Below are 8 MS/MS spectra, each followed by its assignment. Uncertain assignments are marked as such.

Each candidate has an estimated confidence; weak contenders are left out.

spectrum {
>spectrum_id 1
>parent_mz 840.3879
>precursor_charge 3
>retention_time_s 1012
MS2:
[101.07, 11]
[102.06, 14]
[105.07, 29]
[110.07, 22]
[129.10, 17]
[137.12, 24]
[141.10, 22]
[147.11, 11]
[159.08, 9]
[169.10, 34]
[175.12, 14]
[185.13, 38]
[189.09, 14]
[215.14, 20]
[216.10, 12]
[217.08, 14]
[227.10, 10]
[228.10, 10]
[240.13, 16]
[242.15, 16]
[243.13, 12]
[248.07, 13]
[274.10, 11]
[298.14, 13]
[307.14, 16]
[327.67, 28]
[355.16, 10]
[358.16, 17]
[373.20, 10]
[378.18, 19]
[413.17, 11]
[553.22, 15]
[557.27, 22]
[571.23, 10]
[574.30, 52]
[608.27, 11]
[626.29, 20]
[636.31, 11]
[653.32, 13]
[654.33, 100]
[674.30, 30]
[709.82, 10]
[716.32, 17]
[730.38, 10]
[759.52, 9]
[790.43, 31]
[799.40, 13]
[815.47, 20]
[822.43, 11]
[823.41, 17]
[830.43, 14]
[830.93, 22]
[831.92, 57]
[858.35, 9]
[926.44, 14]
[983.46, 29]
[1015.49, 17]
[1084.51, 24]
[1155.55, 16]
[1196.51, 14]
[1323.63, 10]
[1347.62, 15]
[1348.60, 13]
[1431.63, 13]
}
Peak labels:
mz,ion
185.13,y1
242.15,y2
557.27,y5
654.33,y6
327.67,y6^2+
926.44,y9
983.46,y10
1084.51,y11
1155.55,y12
1323.63,y14
626.29,b6
1196.51,b12
636.31,y6-H2O
653.32,y14-H2O^2+
608.27,b6-H2O
674.30,b14-NH3^2+
709.82,b15-NH3^2+
216.10,internal TGG
240.13,internal PAA
274.10,internal DGT
298.14,internal PAE
413.17,internal PAED
571.23,internal PAEDGT
101.07,immonium Q
102.06,immonium E
Possible peptides:
1. K[Label:13C(6)15N(2)]SEDGTPAEDGTPAATGGSQPPSMGR[Label:13C(6)15N(4)]	90%
Molecular formula: C88[13C]12H161N25[15N]6O42S
Monoisotopic mass: 2518.1361 Da
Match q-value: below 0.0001
Species: Homo sapiens

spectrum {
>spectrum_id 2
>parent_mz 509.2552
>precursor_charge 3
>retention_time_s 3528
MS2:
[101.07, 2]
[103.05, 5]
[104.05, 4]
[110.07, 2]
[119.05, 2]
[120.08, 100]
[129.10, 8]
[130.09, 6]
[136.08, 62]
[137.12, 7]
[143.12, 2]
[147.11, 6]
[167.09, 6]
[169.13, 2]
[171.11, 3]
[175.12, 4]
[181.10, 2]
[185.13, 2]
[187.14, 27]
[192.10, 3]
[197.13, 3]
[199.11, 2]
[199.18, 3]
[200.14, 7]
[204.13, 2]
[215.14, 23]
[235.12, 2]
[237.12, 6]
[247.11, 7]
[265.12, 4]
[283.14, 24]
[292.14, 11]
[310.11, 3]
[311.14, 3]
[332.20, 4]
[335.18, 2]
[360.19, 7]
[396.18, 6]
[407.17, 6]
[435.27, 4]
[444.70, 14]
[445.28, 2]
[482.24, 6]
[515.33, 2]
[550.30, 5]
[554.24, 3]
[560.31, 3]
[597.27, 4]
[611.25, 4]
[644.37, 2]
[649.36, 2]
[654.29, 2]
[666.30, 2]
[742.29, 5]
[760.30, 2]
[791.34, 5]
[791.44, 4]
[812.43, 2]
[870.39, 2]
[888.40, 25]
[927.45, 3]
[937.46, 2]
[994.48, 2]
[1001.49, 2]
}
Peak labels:
mz,ion
147.11,y1
335.18,y3
482.24,y4
597.27,y5
791.34,y6
396.18,y6^2+
888.40,y7
444.70,y7^2+
1001.49,y8
311.14,b2
129.10,y1-H2O
130.09,y1-NH3
870.39,y7-H2O
283.14,a2
187.14,internal TL-CO
197.13,internal TL-H2O
215.14,internal TL
237.12,internal YT-CO
247.11,internal YT-H2O
265.12,internal YT
292.14,internal PH[Carbamidomethyl]
310.11,internal H[Carbamidomethyl]D
407.17,internal PH[Carbamidomethyl]D
554.24,internal PH[Carbamidomethyl]DF
611.25,internal PH[Carbamidomethyl]DFG
742.29,internal PH[Carbamidomethyl]DFGM
104.05,immonium M
110.07,immonium H
120.08,immonium F
136.08,immonium Y
Possible peptides:
1. FYTLIPH[Carbamidomethyl]DFGMK	60%
2. FYTLIPHD[Carbamidomethyl]FGMK	15%

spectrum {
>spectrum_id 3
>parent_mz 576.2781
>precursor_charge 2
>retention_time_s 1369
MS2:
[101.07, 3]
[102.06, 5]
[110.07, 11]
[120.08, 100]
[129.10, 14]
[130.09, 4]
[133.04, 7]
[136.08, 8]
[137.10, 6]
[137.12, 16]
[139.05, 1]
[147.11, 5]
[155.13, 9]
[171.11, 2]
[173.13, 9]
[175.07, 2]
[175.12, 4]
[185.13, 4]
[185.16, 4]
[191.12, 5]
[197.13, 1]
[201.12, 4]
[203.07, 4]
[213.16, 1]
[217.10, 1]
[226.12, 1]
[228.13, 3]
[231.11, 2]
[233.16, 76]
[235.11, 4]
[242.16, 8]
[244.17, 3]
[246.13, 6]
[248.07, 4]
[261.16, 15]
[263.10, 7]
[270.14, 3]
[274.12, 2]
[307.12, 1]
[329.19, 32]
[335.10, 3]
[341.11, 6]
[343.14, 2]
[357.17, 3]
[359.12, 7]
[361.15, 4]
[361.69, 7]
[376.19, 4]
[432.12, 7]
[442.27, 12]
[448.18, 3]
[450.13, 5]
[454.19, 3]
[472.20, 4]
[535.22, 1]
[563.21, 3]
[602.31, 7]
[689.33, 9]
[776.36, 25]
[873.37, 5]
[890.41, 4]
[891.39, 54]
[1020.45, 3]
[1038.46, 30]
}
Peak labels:
mz,ion
155.13,y1
242.16,y2
329.19,y3
442.27,y4
602.31,y5
689.33,y6
776.36,y7
891.39,y8
1038.46,y9
261.16,b2
376.19,b3
137.12,y1-H2O
1020.45,y9-H2O
233.16,a2
173.13,internal IS-CO
175.07,internal SS
201.12,internal IS
203.07,internal DS
235.11,internal FD-CO
246.13,internal C[Carbamidomethyl]I-CO
248.07,internal SC[Carbamidomethyl]
263.10,internal FD
274.12,internal C[Carbamidomethyl]I
335.10,internal SSC[Carbamidomethyl]
343.14,internal SC[Carbamidomethyl]I-H2O
361.15,internal SC[Carbamidomethyl]I
448.18,internal SSC[Carbamidomethyl]I
450.13,internal DSSC[Carbamidomethyl]
120.08,immonium F
133.04,immonium C(cam)
Possible peptides:
1. IFDSSC[Carbamidomethyl]ISSK[Label:13C(6)15N(2)]	99%
Molecular formula: C42[13C]6H78N10[15N]2O18S
Monoisotopic mass: 1150.5420 Da
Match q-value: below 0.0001
Species: Homo sapiens

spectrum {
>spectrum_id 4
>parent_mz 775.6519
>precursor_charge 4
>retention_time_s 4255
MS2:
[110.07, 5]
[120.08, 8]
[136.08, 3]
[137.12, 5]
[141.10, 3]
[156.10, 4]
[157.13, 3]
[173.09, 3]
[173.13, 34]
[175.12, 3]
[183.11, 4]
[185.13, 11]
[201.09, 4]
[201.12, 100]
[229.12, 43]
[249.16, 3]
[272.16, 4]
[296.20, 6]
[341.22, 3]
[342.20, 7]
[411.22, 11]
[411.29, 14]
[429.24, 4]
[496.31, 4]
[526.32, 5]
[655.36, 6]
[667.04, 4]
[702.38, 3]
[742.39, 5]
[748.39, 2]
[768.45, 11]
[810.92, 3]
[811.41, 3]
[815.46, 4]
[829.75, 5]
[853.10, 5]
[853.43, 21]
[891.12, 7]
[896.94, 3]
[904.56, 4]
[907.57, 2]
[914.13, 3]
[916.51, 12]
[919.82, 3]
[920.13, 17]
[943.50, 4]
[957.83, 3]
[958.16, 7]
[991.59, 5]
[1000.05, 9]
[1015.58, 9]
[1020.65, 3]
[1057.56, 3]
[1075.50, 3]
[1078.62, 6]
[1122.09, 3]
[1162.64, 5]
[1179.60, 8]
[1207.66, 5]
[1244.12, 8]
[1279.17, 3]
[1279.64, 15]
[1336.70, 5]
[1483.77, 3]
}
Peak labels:
mz,ion
185.13,y1
411.29,y3
526.32,y4
655.36,y5
768.45,y6
904.56,y7
991.59,y8
1078.62,y9
1207.66,y10
1336.70,y11
1483.77,y12
810.92,y13^2+
943.50,y15^2+
1000.05,y16^2+
667.04,y16^3+
1057.56,y17^2+
1122.09,y18^2+
748.39,y18^3+
1179.60,y19^2+
1244.12,y20^2+
829.75,y20^3+
1279.64,y21^2+
853.43,y21^3+
891.12,y22^3+
920.13,y23^3+
957.83,y24^3+
229.12,b2
342.20,b3
429.24,b4
742.39,b7
411.22,b4-H2O
201.12,a2
173.09,internal AE-CO
201.09,internal AE
272.16,internal SIA
110.07,immonium H
120.08,immonium F
958.16,y24^3+ 13C
Possible peptides:
1. DIISIAEDEDLR[Label:13C(6)15N(4)]VHFEESSK[Label:13C(6)15N(2)]LEDLLR[Label:13C(6)15N(4)]	99%
Molecular formula: C115[13C]18H215N25[15N]10O48
Monoisotopic mass: 3098.5766 Da
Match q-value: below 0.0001
Species: Homo sapiens

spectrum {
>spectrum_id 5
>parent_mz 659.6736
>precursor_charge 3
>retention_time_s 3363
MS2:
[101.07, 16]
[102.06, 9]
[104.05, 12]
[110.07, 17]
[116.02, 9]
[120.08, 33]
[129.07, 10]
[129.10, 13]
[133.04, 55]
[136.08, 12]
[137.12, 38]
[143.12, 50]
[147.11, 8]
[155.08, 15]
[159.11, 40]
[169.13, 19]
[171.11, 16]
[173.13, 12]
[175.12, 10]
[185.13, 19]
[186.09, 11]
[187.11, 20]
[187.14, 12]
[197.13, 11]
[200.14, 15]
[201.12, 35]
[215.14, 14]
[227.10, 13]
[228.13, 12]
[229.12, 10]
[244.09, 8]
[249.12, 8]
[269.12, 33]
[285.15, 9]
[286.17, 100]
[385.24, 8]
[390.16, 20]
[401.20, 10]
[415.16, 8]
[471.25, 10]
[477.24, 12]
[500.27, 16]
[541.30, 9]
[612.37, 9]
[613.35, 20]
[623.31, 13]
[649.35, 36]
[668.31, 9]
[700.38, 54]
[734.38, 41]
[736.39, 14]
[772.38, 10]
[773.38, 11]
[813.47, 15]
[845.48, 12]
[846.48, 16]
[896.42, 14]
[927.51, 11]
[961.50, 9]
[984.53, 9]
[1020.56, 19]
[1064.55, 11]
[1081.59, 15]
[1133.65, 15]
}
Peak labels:
mz,ion
185.13,y1
286.17,y2
401.20,y3
500.27,y4
613.35,y5
700.38,y6
813.47,y7
927.51,y8
984.53,y9
1081.59,y10
541.30,y10^2+
229.12,b2
623.31,b5
736.39,b6
896.42,b7
1064.55,y10-NH3
477.24,b4-NH3
201.12,a2
269.12,internal PGN
102.06,immonium E
133.04,immonium C(cam)
Possible peptides:
1. DLK[Label:13C(6)15N(2)]EELC[Carbamidomethyl]PGNLSLVDTR[Label:13C(6)15N(4)]	99%
Molecular formula: C70[13C]12H139N17[15N]6O30S
Monoisotopic mass: 1976.0004 Da
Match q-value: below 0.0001
Species: Homo sapiens

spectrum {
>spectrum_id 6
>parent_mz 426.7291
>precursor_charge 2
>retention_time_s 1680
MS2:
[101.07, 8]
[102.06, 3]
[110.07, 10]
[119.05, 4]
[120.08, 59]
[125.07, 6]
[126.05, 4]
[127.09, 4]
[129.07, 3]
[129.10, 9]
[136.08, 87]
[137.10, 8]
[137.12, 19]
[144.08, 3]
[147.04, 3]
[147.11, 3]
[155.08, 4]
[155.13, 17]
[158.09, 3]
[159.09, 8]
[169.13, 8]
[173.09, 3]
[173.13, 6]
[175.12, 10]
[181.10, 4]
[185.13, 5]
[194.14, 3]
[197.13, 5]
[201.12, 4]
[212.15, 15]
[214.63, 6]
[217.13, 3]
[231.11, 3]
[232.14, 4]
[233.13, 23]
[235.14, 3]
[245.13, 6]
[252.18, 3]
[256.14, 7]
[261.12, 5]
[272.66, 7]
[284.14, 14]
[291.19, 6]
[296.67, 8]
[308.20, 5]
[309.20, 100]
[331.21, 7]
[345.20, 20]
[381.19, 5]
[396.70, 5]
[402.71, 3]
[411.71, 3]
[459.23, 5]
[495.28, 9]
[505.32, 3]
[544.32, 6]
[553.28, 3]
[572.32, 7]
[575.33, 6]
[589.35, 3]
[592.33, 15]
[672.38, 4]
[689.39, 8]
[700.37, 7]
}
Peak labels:
mz,ion
155.13,y1
212.15,y2
309.20,y3
495.28,y4
592.33,y5
296.67,y5^2+
689.39,y6
345.20,y6^2+
261.12,b2
137.12,y1-H2O
194.14,y2-H2O
291.19,y3-H2O
233.13,a2
127.09,internal PG-CO
155.08,internal PG
256.14,internal PW-CO
284.14,internal PW
381.19,internal PPW
136.08,immonium Y
159.09,immonium W
Possible peptides:
1. YPPWPGK[Label:13C(6)15N(2)]	99%
Molecular formula: C37[13C]6H57N7[15N]2O9
Monoisotopic mass: 851.4421 Da
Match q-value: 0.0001
Species: Homo sapiens

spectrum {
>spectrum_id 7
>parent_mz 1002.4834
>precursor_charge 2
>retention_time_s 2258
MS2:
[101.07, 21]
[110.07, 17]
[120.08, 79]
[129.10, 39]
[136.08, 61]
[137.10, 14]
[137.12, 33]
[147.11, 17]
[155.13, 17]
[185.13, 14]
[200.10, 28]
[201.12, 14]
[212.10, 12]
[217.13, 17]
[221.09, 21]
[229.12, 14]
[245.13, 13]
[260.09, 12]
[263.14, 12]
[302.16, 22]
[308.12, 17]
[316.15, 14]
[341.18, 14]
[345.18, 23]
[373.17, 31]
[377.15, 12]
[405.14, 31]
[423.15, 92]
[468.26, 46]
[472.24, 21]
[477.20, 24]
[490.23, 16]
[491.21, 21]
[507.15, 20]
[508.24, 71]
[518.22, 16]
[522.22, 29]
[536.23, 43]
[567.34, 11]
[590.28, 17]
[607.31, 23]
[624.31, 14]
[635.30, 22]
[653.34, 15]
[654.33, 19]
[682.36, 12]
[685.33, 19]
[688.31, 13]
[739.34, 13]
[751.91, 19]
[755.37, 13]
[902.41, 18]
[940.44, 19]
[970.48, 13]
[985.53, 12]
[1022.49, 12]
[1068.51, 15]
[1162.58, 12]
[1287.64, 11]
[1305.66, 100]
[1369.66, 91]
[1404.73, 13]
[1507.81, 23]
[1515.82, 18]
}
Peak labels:
mz,ion
155.13,y1
302.16,y2
688.31,y5
902.41,y7
1369.66,y11
685.33,y11^2+
221.09,b2
308.12,b3
423.15,b4
536.23,b5
635.30,b6
137.12,y1-H2O
624.31,y5-CH4SO
1305.66,y11-CH4SO
653.34,y11-CH4SO^2+
1404.73,y12-CH4SO
405.14,b4-H2O
518.22,b5-H2O
508.24,a5
607.31,a6
970.48,precursor-CH4SO^2+
260.09,internal GSD
316.15,internal SDI
373.17,internal GSDI
567.34,internal PFSK[Label:13C(6)15N(2)]V
682.36,internal PFSK[Label:13C(6)15N(2)]VD
101.07,immonium Q
120.08,immonium F
136.08,immonium Y
Possible peptides:
1. YGSDIVPFSK[Label:13C(6)15N(2)]VDEEQM[Oxidation]K[Label:13C(6)15N(2)]	99%
Molecular formula: C75[13C]12H134N16[15N]4O31S
Monoisotopic mass: 2002.9529 Da
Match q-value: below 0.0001
Species: Homo sapiens

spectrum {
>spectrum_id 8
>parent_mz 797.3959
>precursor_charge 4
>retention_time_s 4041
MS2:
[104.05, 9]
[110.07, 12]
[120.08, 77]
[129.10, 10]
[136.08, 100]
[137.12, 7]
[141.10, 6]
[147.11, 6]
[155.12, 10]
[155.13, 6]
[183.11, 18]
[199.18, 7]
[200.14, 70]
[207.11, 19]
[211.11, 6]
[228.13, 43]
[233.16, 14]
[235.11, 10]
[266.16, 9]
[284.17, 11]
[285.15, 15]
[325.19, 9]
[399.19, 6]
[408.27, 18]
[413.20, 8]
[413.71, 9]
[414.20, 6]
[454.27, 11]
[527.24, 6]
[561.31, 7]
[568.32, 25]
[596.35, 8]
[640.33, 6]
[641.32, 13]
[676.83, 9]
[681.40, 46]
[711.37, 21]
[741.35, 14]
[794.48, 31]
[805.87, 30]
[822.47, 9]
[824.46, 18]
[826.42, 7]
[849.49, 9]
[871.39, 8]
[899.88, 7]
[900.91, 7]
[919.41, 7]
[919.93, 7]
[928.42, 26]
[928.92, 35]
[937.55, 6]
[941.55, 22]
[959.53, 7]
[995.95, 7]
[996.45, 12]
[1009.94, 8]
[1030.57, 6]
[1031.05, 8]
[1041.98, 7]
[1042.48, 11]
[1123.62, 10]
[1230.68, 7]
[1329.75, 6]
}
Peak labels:
mz,ion
155.13,y1
284.17,y2
568.32,y5
681.40,y6
794.48,y7
941.55,y8
228.13,b2
325.19,b3
1041.98,b19^2+
137.12,y1-H2O
266.16,y2-H2O
211.11,b2-NH3
200.14,a2
285.15,internal ING
414.20,internal NGIE
104.05,immonium M
110.07,immonium H
120.08,immonium F
136.08,immonium Y
1042.48,b19^2+ 13C
Possible peptides:
1. NLPPQALIEHHEEAEEMGGYFIINGIEK[Label:13C(6)15N(2)]	90%
Molecular formula: C136[13C]6H216N34[15N]2O45S
Monoisotopic mass: 3185.5583 Da
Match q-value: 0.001
Species: Homo sapiens

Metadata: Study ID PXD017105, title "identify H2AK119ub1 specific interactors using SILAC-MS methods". Sampled organism(s): Homo sapiens. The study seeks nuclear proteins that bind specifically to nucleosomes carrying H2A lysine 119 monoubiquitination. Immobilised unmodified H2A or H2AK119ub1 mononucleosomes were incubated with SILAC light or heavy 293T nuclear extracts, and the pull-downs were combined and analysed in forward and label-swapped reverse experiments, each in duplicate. Experimental condition: strain: HEK293T; material: nuclear extract pull-down; extract: mononucleosome pull-down, in-gel digest; bait: H2AK119ub1 mononucleosome and unmodified H2A mononucleosome mixed. Protease used: trypsin. MS/MS on Q Exactive, fragmentation by HCD.